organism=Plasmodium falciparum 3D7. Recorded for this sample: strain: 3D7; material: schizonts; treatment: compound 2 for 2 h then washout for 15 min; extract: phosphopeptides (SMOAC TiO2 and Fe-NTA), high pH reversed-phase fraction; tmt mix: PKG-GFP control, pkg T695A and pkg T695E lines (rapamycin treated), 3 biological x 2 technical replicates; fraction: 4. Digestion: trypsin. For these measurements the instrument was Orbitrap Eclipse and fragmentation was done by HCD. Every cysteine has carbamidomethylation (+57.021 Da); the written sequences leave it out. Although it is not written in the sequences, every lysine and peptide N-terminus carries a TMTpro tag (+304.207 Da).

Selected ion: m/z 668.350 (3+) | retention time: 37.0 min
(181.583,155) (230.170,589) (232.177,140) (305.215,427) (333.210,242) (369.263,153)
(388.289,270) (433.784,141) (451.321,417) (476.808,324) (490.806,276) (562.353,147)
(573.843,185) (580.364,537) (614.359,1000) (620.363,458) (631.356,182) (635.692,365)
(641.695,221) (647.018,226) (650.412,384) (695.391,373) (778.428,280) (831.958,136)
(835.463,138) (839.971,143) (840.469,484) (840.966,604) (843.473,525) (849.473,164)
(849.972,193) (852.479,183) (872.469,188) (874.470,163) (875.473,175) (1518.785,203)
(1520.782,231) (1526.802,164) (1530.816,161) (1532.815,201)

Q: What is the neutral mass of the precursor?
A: A neutral mass of 2002.028 Da follows from (m/z − 1.00728) × 3.

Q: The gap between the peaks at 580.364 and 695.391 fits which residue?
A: The peaks are 115.027 apart, matching aspartate (D) with residue mass 115.027.

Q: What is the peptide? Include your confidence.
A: KENM[Oxidation]T[Phospho]DEK - 0.99

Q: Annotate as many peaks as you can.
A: y1 = 451.321; y2 = 580.364; y3 = 695.391; b1^2 = 369.263; b2^2 = 433.784; b3^2 = 490.806; y2-H2O = 562.353; y4-H3PO4 = 778.428; parent-H3PO4^3 = 635.692; parent-CH4SO^3 = 647.018; tag ion = 305.215

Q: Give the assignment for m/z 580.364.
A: m/z 580.364 is y2: the last 2 residues (EK), charge 1+.

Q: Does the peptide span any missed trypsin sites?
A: Cleavage was missed after K1, for a total of 1.

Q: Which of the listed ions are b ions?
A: b1, b2 and b3.